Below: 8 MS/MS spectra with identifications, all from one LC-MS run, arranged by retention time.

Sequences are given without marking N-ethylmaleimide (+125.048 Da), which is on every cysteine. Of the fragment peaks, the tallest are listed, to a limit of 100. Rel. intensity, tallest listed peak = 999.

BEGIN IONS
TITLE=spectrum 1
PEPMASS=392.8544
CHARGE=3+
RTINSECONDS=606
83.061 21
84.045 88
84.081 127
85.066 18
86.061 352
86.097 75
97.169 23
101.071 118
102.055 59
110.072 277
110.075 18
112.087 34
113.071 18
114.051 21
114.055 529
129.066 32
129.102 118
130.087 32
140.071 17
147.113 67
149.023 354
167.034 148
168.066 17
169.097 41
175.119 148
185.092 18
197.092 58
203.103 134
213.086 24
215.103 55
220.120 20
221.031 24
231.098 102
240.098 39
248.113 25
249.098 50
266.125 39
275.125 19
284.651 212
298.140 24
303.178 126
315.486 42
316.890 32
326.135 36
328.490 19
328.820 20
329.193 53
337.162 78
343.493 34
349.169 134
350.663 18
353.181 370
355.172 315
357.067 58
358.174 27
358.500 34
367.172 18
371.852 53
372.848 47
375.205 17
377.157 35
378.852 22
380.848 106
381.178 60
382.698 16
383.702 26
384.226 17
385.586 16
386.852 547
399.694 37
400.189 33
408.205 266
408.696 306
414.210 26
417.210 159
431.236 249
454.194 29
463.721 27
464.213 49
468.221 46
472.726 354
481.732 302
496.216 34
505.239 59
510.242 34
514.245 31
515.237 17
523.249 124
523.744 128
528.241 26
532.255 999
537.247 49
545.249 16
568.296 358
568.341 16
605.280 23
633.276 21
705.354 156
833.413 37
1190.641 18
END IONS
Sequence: (ac)-ATEQHHQQR, almost certain
Mass error: -1.5 ppm
Explained intensity: 69%
Peaks accounted for:
| m/z | ion |
|---|---|
| 175.119 | y1 |
| 303.178 | y2 |
| 431.236 | y3 |
| 568.296 | y4 |
| 284.651 | y4(2+) |
| 705.354 | y5 |
| 353.181 | y5(2+) |
| 833.413 | y6 |
| 417.210 | y6(2+) |
| 481.732 | y7(2+) |
| 532.255 | y8(2+) |
| 355.172 | y8(3+) |
| 114.055 | b1 |
| 215.103 | b2 |
| 414.210 | y3-17 |
| 408.696 | y6-17(2+) |
| 472.726 | y7-18(2+) |
| 523.249 | y8-18(2+) |
| 523.744 | y8-17(2+) |
| 197.092 | b2-18 |
| 326.135 | b3-18 |
| 454.194 | b4-18 |
| 86.061 | a1 |
| 386.852 | p-18(3+) |
| 203.103 | internal TE-28 |
| 213.086 | internal TE-18 |
| 231.098 | internal TE |
| 266.125 | internal QH |
| 275.125 | internal HH |
| 496.216 | internal TEQH |
| 84.045 | imm(E-18) |
| 101.071 | imm(Q) |
| 102.055 | imm(E) |
| 110.072 | imm(H) |
| 112.087 | imm(R-17) |

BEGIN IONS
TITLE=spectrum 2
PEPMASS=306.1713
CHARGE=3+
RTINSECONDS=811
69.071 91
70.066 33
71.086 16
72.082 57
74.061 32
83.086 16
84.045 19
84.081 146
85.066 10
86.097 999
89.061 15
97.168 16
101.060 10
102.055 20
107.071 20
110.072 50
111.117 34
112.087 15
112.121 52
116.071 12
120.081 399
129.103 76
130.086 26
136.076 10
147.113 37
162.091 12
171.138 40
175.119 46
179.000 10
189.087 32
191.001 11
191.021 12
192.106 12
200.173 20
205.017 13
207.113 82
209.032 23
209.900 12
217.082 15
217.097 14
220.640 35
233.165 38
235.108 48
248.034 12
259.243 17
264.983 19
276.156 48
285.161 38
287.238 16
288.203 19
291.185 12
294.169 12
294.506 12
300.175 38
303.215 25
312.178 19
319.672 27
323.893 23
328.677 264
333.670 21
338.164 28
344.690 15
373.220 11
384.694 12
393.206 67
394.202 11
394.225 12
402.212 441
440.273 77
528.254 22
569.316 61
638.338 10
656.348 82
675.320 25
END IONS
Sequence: IFSEHRK, almost certain
Mass error: -0.6 ppm
Explained intensity: 77%
Peaks accounted for:
| m/z | ion |
|---|---|
| 147.113 | y1 |
| 74.061 | y1(2+) |
| 303.215 | y2 |
| 440.273 | y3 |
| 220.640 | y3(2+) |
| 569.316 | y4 |
| 285.161 | y4(2+) |
| 656.348 | y5 |
| 328.677 | y5(2+) |
| 402.212 | y6(2+) |
| 129.103 | y1-18 |
| 130.086 | y1-17 |
| 276.156 | y4-18(2+) |
| 638.338 | y5-18 |
| 319.672 | y5-18(2+) |
| 393.206 | y6-18(2+) |
| 233.165 | a2 |
| 189.087 | internal SE-28 |
| 207.113 | internal FS-28 |
| 217.082 | internal SE |
| 217.097 | internal FS-18 |
| 235.108 | internal FS |
| 294.169 | internal HR |
| 84.045 | imm(E-18) |
| 84.081 | imm(K-17) |
| 86.097 | imm(L/I) |
| 102.055 | imm(E) |
| 110.072 | imm(H) |
| 112.087 | imm(R-17) |
| 120.081 | imm(F) |

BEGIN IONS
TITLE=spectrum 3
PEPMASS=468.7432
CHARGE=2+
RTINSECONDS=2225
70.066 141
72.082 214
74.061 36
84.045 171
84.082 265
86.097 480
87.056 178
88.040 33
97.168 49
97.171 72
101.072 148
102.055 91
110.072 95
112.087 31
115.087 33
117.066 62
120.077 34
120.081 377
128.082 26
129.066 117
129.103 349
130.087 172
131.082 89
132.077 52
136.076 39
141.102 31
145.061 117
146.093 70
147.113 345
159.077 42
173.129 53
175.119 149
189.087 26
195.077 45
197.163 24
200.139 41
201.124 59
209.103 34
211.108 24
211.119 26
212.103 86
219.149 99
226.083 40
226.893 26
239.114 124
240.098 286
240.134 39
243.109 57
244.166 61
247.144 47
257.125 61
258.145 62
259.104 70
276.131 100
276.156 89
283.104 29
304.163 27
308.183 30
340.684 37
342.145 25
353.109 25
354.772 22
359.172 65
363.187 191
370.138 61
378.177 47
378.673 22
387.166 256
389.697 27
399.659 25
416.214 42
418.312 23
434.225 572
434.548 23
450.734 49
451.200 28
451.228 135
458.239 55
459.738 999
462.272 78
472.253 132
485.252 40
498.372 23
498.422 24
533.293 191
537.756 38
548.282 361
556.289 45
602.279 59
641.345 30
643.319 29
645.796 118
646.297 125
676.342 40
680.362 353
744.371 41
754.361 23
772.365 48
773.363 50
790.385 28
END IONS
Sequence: QQFVASEK, almost certain
Mass error: +0.6 ppm
Explained intensity: 57%
Peaks accounted for:
| m/z | ion |
|---|---|
| 147.113 | y1 |
| 276.156 | y2 |
| 363.187 | y3 |
| 434.225 | y4 |
| 533.293 | y5 |
| 680.362 | y6 |
| 340.684 | y6(2+) |
| 257.125 | b2 |
| 129.103 | y1-18 |
| 130.087 | y1-17 |
| 258.145 | y2-18 |
| 416.214 | y4-18 |
| 209.103 | y4-17(2+) |
| 239.114 | b2-18 |
| 240.098 | b2-17 |
| 387.166 | b3-17 |
| 485.252 | b4-18 |
| 556.289 | b5-18 |
| 643.319 | b6-18 |
| 772.365 | b7-18 |
| 101.072 | a1 |
| 459.738 | p-18(2+) |
| 131.082 | internal AS-28 |
| 159.077 | internal AS |
| 219.149 | internal FV-28 |
| 247.144 | internal FV |
| 72.082 | imm(V) |
| 84.045 | imm(E-18) |
| 84.082 | imm(K-17) |
| 102.055 | imm(E) |
| 120.081 | imm(F) |
Likely interfering peptide: SGNQPFER, 2+, precursor 467.72. Ions: b2 145.061, y1 175.119, b3 259.104, y2 304.163, y3 451.228, y4 548.282, y5 676.342, y6 790.385

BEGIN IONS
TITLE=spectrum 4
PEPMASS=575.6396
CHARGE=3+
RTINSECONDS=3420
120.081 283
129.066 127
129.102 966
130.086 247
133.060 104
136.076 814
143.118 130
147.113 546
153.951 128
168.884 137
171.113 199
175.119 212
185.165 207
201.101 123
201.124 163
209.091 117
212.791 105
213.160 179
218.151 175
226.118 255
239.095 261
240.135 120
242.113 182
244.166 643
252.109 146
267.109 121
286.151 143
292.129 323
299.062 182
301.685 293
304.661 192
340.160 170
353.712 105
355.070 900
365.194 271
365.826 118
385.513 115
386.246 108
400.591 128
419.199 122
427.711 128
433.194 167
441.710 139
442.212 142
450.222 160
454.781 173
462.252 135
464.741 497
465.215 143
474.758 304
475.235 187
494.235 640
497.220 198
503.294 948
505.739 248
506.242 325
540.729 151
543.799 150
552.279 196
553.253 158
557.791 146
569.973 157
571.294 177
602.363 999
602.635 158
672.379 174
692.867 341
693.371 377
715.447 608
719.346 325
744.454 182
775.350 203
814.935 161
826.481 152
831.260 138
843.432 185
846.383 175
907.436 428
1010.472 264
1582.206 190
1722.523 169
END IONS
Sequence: INHEPQYQIVGGNKK, almost certain
Mass error: -2.1 ppm
Explained intensity: 37%
Peaks accounted for:
| m/z | ion |
|---|---|
| 147.113 | y1 |
| 503.294 | y5 |
| 602.363 | y6 |
| 301.685 | y6(2+) |
| 715.447 | y7 |
| 365.194 | b3 |
| 494.235 | b4 |
| 719.346 | b6 |
| 441.710 | b7(2+) |
| 1010.472 | b8 |
| 505.739 | b8(2+) |
| 129.102 | y1-18 |
| 130.086 | y1-17 |
| 826.481 | y8-17 |
| 433.194 | b7-17(2+) |
| 136.076 | imm(Y) |
| 442.212 | b7(2+)+i |

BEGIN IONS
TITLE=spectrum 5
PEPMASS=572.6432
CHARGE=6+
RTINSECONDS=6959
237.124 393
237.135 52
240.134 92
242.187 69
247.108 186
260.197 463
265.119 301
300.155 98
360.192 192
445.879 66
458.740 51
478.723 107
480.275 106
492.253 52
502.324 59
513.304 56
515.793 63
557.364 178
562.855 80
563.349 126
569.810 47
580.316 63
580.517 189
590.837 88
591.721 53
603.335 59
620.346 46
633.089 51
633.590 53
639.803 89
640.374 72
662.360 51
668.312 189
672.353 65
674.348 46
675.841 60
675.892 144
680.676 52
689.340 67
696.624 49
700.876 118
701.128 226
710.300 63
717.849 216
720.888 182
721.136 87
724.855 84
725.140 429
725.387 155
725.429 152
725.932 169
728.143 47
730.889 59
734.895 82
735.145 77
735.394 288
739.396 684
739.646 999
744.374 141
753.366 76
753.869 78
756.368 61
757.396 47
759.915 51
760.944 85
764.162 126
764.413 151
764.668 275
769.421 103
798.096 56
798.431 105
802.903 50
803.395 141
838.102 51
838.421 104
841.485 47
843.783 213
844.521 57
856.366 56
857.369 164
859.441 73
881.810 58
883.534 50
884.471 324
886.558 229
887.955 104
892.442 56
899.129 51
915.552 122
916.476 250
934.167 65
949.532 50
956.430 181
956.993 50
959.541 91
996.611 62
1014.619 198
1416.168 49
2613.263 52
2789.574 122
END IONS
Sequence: YTIVGPGTIHSHRDYNVAVAVHQTKEPVTLK, highly likely
Mass error: -0.1 ppm
Explained intensity: 24%
Peaks accounted for:
| m/z | ion |
|---|---|
| 260.197 | y2 |
| 557.364 | y5 |
| 915.552 | y8 |
| 590.837 | y10(2+) |
| 640.374 | y11(2+) |
| 675.892 | y12(2+) |
| 725.429 | y13(2+) |
| 760.944 | y14(2+) |
| 798.096 | y21(3+) |
| 843.783 | y22(3+) |
| 934.167 | y25(3+) |
| 265.119 | b2 |
| 242.187 | y2-18 |
| 513.304 | y9-18(2+) |
| 247.108 | b2-18 |
| 360.192 | b3-18 |
| 237.124 | a2 |
| 569.810 | p-17(6+) |
| 725.932 | y13(2+)+i |
| 798.431 | y21(3+)+i |

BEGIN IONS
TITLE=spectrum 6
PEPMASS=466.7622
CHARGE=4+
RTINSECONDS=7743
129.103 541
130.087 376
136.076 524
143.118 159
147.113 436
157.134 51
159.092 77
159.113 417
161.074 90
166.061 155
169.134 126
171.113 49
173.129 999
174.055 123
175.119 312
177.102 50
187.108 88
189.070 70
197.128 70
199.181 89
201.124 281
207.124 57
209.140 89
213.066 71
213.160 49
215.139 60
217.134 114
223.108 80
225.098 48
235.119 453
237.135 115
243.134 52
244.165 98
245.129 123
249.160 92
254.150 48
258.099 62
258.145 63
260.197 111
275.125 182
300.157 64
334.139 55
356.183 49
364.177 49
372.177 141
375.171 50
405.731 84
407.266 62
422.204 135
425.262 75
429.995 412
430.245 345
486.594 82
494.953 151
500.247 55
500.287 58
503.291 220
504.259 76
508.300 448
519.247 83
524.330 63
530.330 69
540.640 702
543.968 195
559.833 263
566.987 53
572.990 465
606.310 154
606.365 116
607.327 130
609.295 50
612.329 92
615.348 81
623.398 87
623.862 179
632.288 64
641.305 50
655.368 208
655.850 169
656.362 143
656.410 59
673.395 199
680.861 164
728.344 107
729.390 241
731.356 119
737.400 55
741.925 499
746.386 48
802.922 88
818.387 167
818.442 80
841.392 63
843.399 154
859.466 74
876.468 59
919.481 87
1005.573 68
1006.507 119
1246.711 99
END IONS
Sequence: FPHHVQIAERLEFLK, almost certain
Mass error: +2.2 ppm
Explained intensity: 40%
Peaks accounted for:
| m/z | ion |
|---|---|
| 147.113 | y1 |
| 260.197 | y2 |
| 407.266 | y3 |
| 1005.573 | y8 |
| 503.291 | y8(2+) |
| 559.833 | y9(2+) |
| 1246.711 | y10 |
| 623.862 | y10(2+) |
| 673.395 | y11(2+) |
| 741.925 | y12(2+) |
| 494.953 | y12(3+) |
| 540.640 | y13(3+) |
| 405.731 | y13(4+) |
| 572.990 | y14(3+) |
| 429.995 | y14(4+) |
| 245.129 | b2 |
| 519.247 | b4 |
| 859.466 | b7 |
| 729.390 | b12(2+) |
| 486.594 | b12(3+) |
| 802.922 | b13(2+) |
| 129.103 | y1-18 |
| 130.087 | y1-17 |
| 615.348 | y10-17(2+) |
| 364.177 | b3-18 |
| 217.134 | a2 |
| 372.177 | internal PHH |
| 430.245 | y14(4+)+i |

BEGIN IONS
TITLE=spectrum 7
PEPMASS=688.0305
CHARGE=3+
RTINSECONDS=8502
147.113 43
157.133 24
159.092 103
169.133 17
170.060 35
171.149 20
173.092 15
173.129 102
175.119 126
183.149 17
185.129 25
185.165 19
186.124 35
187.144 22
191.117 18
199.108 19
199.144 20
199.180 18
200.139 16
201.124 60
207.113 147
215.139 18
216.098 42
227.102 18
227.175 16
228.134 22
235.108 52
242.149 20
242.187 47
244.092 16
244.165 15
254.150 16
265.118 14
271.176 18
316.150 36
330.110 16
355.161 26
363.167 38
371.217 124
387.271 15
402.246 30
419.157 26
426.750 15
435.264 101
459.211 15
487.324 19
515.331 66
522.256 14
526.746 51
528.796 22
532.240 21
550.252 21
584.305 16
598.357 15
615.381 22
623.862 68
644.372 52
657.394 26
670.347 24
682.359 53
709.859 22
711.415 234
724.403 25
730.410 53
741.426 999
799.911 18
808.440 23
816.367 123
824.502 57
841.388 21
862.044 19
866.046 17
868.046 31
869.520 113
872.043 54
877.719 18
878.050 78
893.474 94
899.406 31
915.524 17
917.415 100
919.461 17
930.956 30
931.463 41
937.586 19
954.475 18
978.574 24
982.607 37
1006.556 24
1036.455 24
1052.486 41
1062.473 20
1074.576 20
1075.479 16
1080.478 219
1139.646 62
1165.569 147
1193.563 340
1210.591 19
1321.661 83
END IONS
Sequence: FAYRYDTYLKPEQVLR, almost certain
Mass error: +0.6 ppm
Explained intensity: 61%
Peaks accounted for:
| m/z | ion |
|---|---|
| 175.119 | y1 |
| 387.271 | y3 |
| 515.331 | y4 |
| 644.372 | y5 |
| 741.426 | y6 |
| 371.217 | y6(2+) |
| 869.520 | y7 |
| 435.264 | y7(2+) |
| 982.607 | y8 |
| 623.862 | y10(2+) |
| 816.367 | b6 |
| 917.415 | b7 |
| 459.211 | b7(2+) |
| 1080.478 | b8 |
| 1193.563 | b9 |
| 1321.661 | b10 |
| 709.859 | b11(2+) |
| 271.176 | y2-17 |
| 724.403 | y6-17 |
| 426.750 | y7-17(2+) |
| 899.406 | b7-18 |
| 1062.473 | b8-18 |
| 191.117 | a2 |
| 1052.486 | a8 |
| 1165.569 | a9 |
| 682.359 | p-17(3+) |
| 199.108 | internal PE-28 |
| 200.139 | internal QV-28 |
| 207.113 | internal AY-28 |
| 227.102 | internal PE |
| 228.134 | internal QV |
| 235.108 | internal AY |
| 242.187 | internal LK |
| 265.118 | internal TY |
| 355.161 | internal PEQ |
Likely interfering peptide: TNFYAESGGQIYDQGALVK, 3+, precursor 687.67. Ions: y1 147.113, b2 216.098, b3 363.167, y5 487.324, y6 615.381, y7 730.410, y8 893.474, y9 1006.556

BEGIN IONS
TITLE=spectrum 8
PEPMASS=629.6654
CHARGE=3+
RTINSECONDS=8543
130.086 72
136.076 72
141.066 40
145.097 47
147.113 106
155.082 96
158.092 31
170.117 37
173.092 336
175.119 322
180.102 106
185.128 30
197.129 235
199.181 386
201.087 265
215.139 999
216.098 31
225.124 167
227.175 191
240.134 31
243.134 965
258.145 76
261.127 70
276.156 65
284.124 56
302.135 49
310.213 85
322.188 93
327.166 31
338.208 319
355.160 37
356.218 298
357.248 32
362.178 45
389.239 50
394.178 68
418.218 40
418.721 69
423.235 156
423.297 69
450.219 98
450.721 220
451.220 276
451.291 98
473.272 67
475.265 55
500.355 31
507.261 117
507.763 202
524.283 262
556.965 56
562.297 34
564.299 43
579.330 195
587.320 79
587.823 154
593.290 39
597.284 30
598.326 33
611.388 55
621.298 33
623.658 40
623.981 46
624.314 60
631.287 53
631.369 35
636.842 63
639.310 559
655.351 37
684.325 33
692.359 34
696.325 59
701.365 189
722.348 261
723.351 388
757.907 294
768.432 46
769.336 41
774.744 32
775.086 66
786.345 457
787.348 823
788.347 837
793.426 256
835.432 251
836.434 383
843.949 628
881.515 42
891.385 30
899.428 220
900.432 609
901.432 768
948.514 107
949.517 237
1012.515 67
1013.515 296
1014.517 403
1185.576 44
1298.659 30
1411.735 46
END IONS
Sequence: AETALEDQRLEEIIEK, highly likely
Mass error: +5.9 ppm
Explained intensity: 19%
Peaks accounted for:
| m/z | ion |
|---|---|
| 147.113 | y1 |
| 276.156 | y2 |
| 389.239 | y3 |
| 631.369 | y5 |
| 579.330 | y9(2+) |
| 636.842 | y10(2+) |
| 701.365 | y11(2+) |
| 757.907 | y12(2+) |
| 793.426 | y13(2+) |
| 843.949 | y14(2+) |
| 201.087 | b2 |
| 302.135 | b3 |
| 130.086 | y1-17 |
| 258.145 | y2-18 |
| 692.359 | y11-18(2+) |
| 835.432 | y14-17(2+) |
| 284.124 | b3-18 |
| 355.160 | b4-18 |
| 597.284 | b6-18 |
| 684.325 | b12-18(2+) |
| 173.092 | a2 |
| 623.658 | p-18(3+) |
| 623.981 | p-17(3+) |
| 624.314 | p-17(3+)+i |

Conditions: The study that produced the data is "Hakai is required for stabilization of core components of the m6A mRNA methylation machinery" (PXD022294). Sampled organism(s): Drosophila melanogaster. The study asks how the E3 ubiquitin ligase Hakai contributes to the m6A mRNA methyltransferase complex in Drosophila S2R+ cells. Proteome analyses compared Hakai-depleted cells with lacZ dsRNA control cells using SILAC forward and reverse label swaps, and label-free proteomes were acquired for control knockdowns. Recorded for this sample: strain: S2R+; material: cells; genotype: control knockdown (lacZ dsRNA). Proteins were cut into peptides with trypsin. Spectra were acquired by HCD fragmentation; the instrument was Q Exactive Plus.